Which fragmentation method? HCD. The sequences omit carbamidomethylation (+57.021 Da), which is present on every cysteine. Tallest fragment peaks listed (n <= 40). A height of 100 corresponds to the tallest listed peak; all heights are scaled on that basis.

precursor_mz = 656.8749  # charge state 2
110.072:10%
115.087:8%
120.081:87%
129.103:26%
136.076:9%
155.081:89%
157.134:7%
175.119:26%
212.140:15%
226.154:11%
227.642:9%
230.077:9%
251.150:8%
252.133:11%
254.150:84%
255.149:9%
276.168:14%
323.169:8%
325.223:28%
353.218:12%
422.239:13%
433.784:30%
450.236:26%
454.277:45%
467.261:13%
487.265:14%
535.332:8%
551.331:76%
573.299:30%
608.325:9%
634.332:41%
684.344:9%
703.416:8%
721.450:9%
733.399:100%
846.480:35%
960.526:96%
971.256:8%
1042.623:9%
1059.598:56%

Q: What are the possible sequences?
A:
#1 PGVVNIVFGTGPR (high)

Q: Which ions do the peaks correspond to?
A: 175.12 y1, 487.27 y5, 634.33 y6, 733.40 y7, 846.48 y8, 960.53 y9, 1059.60 y10, 155.08 b2, 254.15 b3, 353.22 b4, 467.26 b5, 255.15 y2-NH3, 450.24 b5-NH3, 226.15 a3, 325.22 a4, 120.08 imm F